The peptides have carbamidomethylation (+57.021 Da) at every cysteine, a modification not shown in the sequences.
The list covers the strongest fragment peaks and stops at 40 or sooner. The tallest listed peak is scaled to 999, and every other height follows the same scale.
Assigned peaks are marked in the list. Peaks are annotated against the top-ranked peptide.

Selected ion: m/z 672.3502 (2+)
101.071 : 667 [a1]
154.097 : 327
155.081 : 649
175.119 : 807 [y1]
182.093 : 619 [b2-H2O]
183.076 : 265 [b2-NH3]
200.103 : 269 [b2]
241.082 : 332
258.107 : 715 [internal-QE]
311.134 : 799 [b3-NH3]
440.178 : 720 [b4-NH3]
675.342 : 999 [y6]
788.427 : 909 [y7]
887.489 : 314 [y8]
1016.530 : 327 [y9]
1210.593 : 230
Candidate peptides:
1. QAQEVIAEQATR (likely, 75%)
2. QAQEVLAEQATR (long shot, 20%)
I/L variants: identical fragment masses.
Measured neutral mass: 1342.686 Da

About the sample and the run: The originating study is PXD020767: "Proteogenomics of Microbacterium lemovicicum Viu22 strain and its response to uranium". Organism: Microbacterium sp. LEw-1055. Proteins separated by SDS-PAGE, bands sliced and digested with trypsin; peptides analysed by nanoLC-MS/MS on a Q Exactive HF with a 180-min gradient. The sample: strain: Viu22. Protease: trypsin. Analysis was carried out on Q Exactive HF.